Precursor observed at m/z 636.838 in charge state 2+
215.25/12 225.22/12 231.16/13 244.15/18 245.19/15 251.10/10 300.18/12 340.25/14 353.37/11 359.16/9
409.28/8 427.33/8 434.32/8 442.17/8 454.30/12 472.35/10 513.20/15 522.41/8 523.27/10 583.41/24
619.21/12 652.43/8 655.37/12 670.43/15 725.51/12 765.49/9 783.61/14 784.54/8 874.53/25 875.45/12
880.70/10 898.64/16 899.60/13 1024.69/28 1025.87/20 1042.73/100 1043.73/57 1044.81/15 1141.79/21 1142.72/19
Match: KDPLESIDSGVL
Confidence in the match: 0.99
Mods: none
Molecular formula: C55H93N13O21
Monoisotopic mass: 1271.6609 Da
Observed mass: 1271.661 Da
Stretches of unproven order: K1-D2, P3-L4, S9-G10
Labelled peaks: b10 at 1042.73, b10 M+1 at 1043.73, b10-H2O at 1024.69, b5 at 583.41, b11 at 1141.79, b10-H2O M+1 at 1025.87, b11 M+1 at 1142.72, b2 at 244.15, b8 at 898.64, b6 at 670.43, b7 at 783.61, y2 at 231.16, b4 at 454.30, y5-H2O at 472.35, b7-H2O at 765.49, b6-H2O at 652.43, b7 M+1 at 784.54

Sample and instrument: Derived from Arabidopsis thaliana. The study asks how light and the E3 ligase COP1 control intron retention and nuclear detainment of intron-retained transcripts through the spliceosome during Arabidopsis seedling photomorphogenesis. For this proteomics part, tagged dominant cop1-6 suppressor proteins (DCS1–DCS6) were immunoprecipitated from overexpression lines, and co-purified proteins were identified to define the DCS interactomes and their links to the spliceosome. Conditions of this sample: genotype: DCS4 overexpression (Flag tag); treatment: immunoprecipitation bait DCS4 (Flag tag). Digested with trypsin. The fragmentation method was HCD, and the measurements were made on Orbitrap Fusion. The fragment scans are low resolution (about ±0.5 m/z).